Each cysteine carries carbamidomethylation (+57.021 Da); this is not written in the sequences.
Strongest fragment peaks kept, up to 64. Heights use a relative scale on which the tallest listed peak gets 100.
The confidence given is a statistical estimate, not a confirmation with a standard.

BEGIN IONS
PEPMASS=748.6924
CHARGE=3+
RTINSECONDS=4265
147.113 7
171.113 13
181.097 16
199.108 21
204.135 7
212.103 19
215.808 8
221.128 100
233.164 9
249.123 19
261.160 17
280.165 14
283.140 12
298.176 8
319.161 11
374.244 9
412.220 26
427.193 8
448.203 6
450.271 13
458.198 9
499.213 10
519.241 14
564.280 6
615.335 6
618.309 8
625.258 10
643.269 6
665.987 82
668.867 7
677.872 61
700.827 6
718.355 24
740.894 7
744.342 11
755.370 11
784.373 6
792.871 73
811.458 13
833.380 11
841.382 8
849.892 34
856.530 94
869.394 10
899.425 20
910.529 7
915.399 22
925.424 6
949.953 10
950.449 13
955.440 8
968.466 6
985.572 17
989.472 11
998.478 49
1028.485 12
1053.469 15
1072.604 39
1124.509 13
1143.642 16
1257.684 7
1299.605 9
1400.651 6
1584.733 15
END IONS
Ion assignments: 147.113 y1 | 171.113 int VA | 181.097 int PT-18 | 199.108 int PT | 212.103 int NP | 221.128 a2 | 249.123 b2 | 280.165 int PTV-18 | 298.176 int PTV | 319.161 y3 | 412.220 int PTVN | 448.203 y4 | 458.198 y8(2+) | 519.241 y5 | 564.280 y10(2+) | 618.309 y6 | 665.987 y19(3+) | 700.827 y13(2+) | 744.342 y14(2+) | 755.370 y7 | 792.871 y15(2+) | 841.382 y16-17(2+) | 849.892 y16(2+) | 899.425 y17(2+) | 915.399 y8 | 949.953 y18(2+) | 950.449 y18(2+) M+1 | 989.472 y19-18(2+) | 998.478 y19(2+) | 1028.485 y9 | 1299.605 y12 | 1400.651 y13 | 1584.733 y15
Rank 1: TFPTVNPSTGDVICHVAEGDK
Match probability: 99%
Modified residues: only the fixed ones; Molecular formula: C96H150N26O34S; Explained intensity: 59%; Cleavages seen: 17 of 20; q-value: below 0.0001; Protein: Aldehyde dehydrogenase, mitochondrial (ALDH2, P20000); Position in protein: 56-76; Protein's organism: Bos taurus
Further peaks fit a co-eluting peptide: LFLAGYDPTPTM(+15.99)R (2+), giving 261.160 b2 | 374.244 b3 | 718.355 y6 | 833.380 y7 | 1053.469 y9 | 1124.509 y10

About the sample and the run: organism=Bos taurus. Conditions of this sample: material: testes parenchyma. Proteins were cut into peptides with trypsin. Data were collected with HCD fragmentation on Q Exactive.